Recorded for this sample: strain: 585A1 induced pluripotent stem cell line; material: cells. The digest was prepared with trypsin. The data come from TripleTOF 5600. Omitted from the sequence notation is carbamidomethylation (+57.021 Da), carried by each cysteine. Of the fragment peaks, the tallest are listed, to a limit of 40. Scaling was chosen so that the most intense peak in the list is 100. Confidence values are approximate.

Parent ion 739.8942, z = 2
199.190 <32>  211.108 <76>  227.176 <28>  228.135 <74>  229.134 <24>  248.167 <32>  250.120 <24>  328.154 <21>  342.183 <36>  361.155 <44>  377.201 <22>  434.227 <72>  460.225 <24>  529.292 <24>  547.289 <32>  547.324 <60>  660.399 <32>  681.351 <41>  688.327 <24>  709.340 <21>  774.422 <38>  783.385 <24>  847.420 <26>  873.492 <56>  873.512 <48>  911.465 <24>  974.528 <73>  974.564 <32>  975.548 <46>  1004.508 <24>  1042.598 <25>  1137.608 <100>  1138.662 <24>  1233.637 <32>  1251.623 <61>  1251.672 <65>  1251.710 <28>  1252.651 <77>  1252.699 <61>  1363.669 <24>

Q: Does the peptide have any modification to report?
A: No.

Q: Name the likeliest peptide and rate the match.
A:
1. VQNYTVNILGETK [confident]

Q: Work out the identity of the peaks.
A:
211.108 b2-NH3+
227.176 int. IL
228.135 b2+
248.167 y2+
342.183 b3+
377.201 y3+
434.227 y4+
529.292 y5-H2O+
660.399 y6+
681.351 y12-H2O++
688.327 b6-NH3+
774.422 y7+
873.512 y8+
974.564 y9+
1137.608 y10+
1233.637 y11-H2O+
1251.672 y11+

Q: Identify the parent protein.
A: Activity-dependent neuroprotector homeobox protein 2 (ADNP2, Q6IQ32), residues 134 to 146.

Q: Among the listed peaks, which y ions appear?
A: y2, y3, y4, y6, y7, y8, y9, y10 and y11.

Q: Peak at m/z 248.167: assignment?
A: The ion observed at m/z 248.167 is y2+. It represents the last 2 residues (TK), charge 1+.